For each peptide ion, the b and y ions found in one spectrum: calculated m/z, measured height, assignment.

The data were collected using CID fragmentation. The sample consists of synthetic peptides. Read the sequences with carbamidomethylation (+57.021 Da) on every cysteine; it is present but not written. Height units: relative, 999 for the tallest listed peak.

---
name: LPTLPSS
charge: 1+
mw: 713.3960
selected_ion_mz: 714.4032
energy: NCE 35
mz: [211.144, 290.135, 312.192, 403.219, 425.276, 504.266, 522.329, 601.319, 609.361]
rel: [30, 370, 480, 110, 999, 70, 60, 230, 150]
assignment: ["b2", "y3", "b3", "y4", "b4", "y5", "b5", "y6", "b6"]

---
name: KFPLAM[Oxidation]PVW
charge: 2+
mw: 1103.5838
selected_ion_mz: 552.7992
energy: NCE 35
mz: [205.097, 276.171, 304.166, 352.694, 373.223, 401.218, 450.754, 486.307, 557.345, 619.291, 704.380, 732.375, 801.433, 829.428, 900.501]
rel: [290, 140, 30, 10, 10, 529, 569, 100, 20, 60, 619, 20, 10, 280, 999]
assignment: ["y1", "b2", "y2", "b6^2", "b3", "y3", "b8^2", "b4", "b5", "y5", "b6", "y6", "b7", "y7", "b8"]

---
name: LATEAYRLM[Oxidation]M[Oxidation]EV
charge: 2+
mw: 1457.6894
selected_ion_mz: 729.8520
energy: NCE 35
mz: [286.176, 394.164, 415.219, 486.256, 487.228, 522.746, 541.200, 587.268, 606.791, 637.791, 649.319, 654.284, 671.312, 673.310, 805.420, 810.385, 918.504, 973.448, 1044.485, 1065.540, 1173.528, 1212.575, 1274.576]
rel: [20, 150, 30, 60, 20, 30, 220, 20, 130, 350, 100, 230, 999, 50, 350, 300, 310, 320, 150, 330, 50, 120, 40]
assignment: ["b3", "y3", "b4", "b5", "y7^2", "y8^2", "y4", "y9^2", "b10^2", "y10^2", "b6", "y5", "b11^2", "y11^2", "b7", "y6", "b8", "y7", "y8", "b9", "y9", "b10", "y10"]

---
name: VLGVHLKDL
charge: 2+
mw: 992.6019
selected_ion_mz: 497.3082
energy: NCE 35
mz: [213.160, 244.658, 247.129, 270.181, 313.187, 362.721, 369.250, 374.247, 375.224, 391.232, 431.761, 447.774, 488.308, 506.309, 619.393, 625.367, 724.435, 747.488, 781.457, 862.515, 894.541]
rel: [200, 40, 140, 110, 60, 30, 90, 40, 120, 490, 799, 519, 999, 80, 350, 390, 60, 470, 889, 200, 70]
assignment: ["b2", "y4^2", "y2", "b3", "y5^2", "y6^2", "b4", "b7^2", "y3", "y7^2", "b8^2", "y8^2", "y4", "b5", "b6", "y5", "y6", "b7", "y7", "b8", "y8"]

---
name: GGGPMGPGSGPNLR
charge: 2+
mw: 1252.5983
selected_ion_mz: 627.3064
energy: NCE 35
mz: [269.124, 288.203, 399.217, 400.165, 427.728, 457.186, 493.248, 499.299, 541.774, 554.239, 556.320, 570.285, 598.796, 611.261, 643.352, 698.293, 700.374, 755.314, 797.426, 852.367, 854.448, 966.410, 985.488, 1079.494]
rel: [20, 20, 40, 190, 30, 400, 20, 110, 490, 30, 330, 400, 100, 50, 100, 140, 50, 40, 999, 40, 579, 20, 60, 60]
assignment: ["b4", "y2", "y8^2", "b5", "y9^2", "b6", "y10^2", "y4", "y11^2", "b7", "y5", "y12^2", "y13^2", "b8", "y6", "b9", "y7", "b10", "y8", "b11", "y9", "b12", "y10", "b13"]

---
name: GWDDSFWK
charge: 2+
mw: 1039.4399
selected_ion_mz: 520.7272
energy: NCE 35
mz: [244.108, 333.192, 359.135, 474.162, 480.261, 492.217, 561.194, 567.293, 682.320, 708.262, 797.346, 894.342]
rel: [410, 60, 80, 30, 40, 40, 20, 50, 180, 40, 999, 70]
assignment: ["b2", "y2", "b3", "b4", "y3", "y7^2", "b5", "y4", "y5", "b6", "y6", "b7"]

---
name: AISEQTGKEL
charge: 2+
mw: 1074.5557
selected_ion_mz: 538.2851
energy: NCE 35
mz: [185.128, 261.145, 272.160, 338.187, 389.239, 401.203, 402.709, 408.217, 446.261, 472.738, 502.767, 529.262, 547.309, 630.309, 675.367, 687.331, 804.410, 815.426, 891.442, 944.468]
rel: [70, 60, 30, 30, 50, 30, 20, 40, 230, 420, 70, 999, 70, 80, 60, 40, 50, 250, 410, 310]
assignment: ["b2", "y2", "b3", "y6^2", "y3", "b4", "y7^2", "b8^2", "y4", "b9^2", "y9^2", "b5", "y5", "b6", "y6", "b7", "y7", "b8", "y8", "b9"]

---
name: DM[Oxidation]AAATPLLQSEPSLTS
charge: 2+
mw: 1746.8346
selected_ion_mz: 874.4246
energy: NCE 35
mz: [263.070, 334.107, 405.144, 476.181, 504.266, 577.229, 633.309, 674.281, 720.341, 787.365, 848.400, 900.450, 961.484, 1028.508, 1074.568, 1115.540, 1171.620, 1244.583, 1272.668, 1341.635, 1343.705, 1414.742, 1541.752]
rel: [28, 83, 111, 222, 500, 472, 139, 250, 388, 416, 805, 305, 250, 333, 111, 194, 999, 638, 388, 28, 139, 83, 83]
assignment: ["b2", "b3", "b4", "b5", "y5", "b6", "y6", "b7", "y7", "b8", "y8", "b9", "y9", "b10", "y10", "b11", "y11", "b12", "y12", "b13", "y13", "y14", "b15"]

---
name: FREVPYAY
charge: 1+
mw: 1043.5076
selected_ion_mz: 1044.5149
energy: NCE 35
mz: [304.177, 416.182, 433.219, 513.234, 532.288, 612.303, 629.341, 741.345, 792.404, 863.441, 897.446]
rel: [80, 240, 400, 749, 420, 90, 30, 40, 320, 999, 599]
assignment: ["b2", "y3", "b3", "y4", "b4", "y5", "b5", "y6", "b6", "b7", "y7"]